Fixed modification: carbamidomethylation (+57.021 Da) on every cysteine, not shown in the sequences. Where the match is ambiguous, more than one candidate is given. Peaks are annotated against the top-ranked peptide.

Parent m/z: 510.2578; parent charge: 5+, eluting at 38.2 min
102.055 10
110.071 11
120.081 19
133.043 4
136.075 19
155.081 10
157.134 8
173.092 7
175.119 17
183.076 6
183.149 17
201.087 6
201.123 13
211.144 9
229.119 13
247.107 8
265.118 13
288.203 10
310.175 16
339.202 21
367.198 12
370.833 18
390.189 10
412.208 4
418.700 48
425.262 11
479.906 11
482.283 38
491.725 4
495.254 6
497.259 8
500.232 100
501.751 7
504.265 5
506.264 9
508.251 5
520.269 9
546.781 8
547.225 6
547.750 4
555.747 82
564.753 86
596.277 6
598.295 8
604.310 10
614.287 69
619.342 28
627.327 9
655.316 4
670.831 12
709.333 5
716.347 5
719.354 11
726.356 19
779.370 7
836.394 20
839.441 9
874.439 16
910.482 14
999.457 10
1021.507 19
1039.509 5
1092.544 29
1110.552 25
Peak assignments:
* 175.119 = y1 +R
* 288.203 = y2 +L
* 425.262 = y3 +H
* 482.283 = y4 +G
* 619.342 = y5 +H
* 310.175 = y5++
* 779.370 = y6 +C
* 390.189 = y6++
* 836.394 = y7 +G
* 418.700 = y7++
* 999.457 = y8 +Y
* 500.232 = y8++
* 564.753 = y9++ +E
* 614.287 = y10++ +V
* 670.831 = y11++ +L
* 719.354 = y12++ +P
* 479.906 = y12+++
* 201.087 = b2 +EA
* 1039.509 = b9
* 520.269 = b9++
* 1110.552 = b10 +A
* 604.310 = b11++ +P
* 555.747 = y9-H2O++
* 183.076 = b2-H2O
* 367.198 = b4-H2O
* 495.254 = b5-H2O
* 874.439 = b8-H2O
* 1021.507 = b9-H2O
* 1092.544 = b10-H2O
* 546.781 = b10-H2O++
* 102.055 = a1
* 173.092 = a2
* 183.149 = internal-PL-CO
* 201.123 = internal-VE-CO
* 211.144 = internal-PL
* 229.119 = internal-VE
* 508.251 = internal-QLHE
* 110.071 = immonium H
* 120.081 = immonium F
* 133.043 = immonium C(cam)
* 136.075 = immonium Y
Peptide candidates:
1) EAAIQLHEFAPLVEYGCHGHLR (99%)
Modified residues: only the fixed ones; Precursor mass error: +1.5 ppm

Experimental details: Sample conditions: run type: standard; material: synthetic tryptic peptide pool. Run on Orbitrap Fusion ETD, fragmented with HCD. These are synthetic peptides, not a digest.